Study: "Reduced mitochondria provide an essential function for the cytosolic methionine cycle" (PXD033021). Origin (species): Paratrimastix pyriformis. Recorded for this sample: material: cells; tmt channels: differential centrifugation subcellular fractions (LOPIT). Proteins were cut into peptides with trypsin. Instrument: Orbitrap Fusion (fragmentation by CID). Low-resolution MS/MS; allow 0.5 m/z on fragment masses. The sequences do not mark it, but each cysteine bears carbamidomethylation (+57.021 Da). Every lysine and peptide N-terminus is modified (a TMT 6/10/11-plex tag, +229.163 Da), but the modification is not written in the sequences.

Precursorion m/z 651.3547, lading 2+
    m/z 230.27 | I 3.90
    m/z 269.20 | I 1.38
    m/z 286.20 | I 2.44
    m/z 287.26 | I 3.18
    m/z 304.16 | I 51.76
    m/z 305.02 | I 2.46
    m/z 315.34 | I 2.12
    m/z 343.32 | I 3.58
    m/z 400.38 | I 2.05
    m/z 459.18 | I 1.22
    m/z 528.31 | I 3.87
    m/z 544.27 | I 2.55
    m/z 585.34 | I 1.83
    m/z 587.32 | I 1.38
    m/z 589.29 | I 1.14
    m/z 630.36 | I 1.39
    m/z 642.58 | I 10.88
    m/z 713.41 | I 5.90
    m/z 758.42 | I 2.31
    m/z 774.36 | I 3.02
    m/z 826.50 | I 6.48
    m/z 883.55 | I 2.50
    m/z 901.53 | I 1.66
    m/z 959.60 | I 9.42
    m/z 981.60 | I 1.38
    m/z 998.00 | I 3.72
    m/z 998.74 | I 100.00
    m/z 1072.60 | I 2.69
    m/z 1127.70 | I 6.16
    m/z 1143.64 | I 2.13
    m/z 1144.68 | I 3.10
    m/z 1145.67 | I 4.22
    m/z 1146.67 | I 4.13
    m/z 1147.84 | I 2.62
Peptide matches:
1. LGQGQLGDER (confident, 99%)
Monoisotopic mass: 1300.6938 Da
Error: +0.8 ppm
Intensity explained: 82%
Protein's organism: Paratrimastix pyriformis
Neutral mass: 1300.695 Da
Residues the ladder does not order: none
Peak assignments: 998.74 (b8+), 304.16 (y2+), 642.58 (precursor-H2O++), 959.60 (y9+), 826.50 (b6+), 1127.70 (b9+), 713.41 (b5+), 528.31 (b3+), 343.32 (b1+), 774.36 (y7+), 883.55 (b7+), 315.34 (a1+), 400.38 (b2+), 585.34 (b4+), 981.60 (b8-NH3+), 459.18 (y4-NH3+), 589.29 (y5+)